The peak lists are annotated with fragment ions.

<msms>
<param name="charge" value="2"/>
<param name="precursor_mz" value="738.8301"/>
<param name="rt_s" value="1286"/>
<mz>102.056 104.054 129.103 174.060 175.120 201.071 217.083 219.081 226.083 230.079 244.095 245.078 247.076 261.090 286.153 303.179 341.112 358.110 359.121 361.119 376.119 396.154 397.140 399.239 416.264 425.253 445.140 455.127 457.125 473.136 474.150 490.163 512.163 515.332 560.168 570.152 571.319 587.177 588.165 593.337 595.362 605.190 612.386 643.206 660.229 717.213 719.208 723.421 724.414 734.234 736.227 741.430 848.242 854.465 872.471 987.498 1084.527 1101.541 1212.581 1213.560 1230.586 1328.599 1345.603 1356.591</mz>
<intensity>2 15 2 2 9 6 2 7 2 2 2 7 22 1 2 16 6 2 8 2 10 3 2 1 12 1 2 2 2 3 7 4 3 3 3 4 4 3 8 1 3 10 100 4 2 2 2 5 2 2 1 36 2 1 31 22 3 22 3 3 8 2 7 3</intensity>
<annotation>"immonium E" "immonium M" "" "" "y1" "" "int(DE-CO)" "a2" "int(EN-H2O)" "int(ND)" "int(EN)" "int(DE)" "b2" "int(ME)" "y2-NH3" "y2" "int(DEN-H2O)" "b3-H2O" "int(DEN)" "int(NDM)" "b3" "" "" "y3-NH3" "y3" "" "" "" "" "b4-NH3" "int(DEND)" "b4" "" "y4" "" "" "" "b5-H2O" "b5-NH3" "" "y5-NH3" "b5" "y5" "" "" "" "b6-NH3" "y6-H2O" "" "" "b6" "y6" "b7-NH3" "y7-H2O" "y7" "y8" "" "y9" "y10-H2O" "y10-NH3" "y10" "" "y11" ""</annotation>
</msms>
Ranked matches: {"MDENDMEPVIQR": 0.99}
PTMs: none
Chemical formula: C59H97N17O23S2
Theoretical neutral mass: 1475.6385 Da
Precursor error: +4.9 ppm
Explained intensity: 88%
From protein: Phage repressor protein (C3Y92_11350, A0A4P6HKM5)

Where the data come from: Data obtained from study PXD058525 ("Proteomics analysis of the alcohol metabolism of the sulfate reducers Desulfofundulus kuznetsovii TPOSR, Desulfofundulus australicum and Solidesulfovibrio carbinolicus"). Sample conditions: material: cells; genotype: wild type; treatment: electron donor: ethanol; dose: 20 mM; medium: sulfate basal medium with cobalt and vitamin B12; time: mid-exponential phase. Protein digestion was performed with trypsin. Instrument: Orbitrap Exploris 480 (fragmentation by HCD).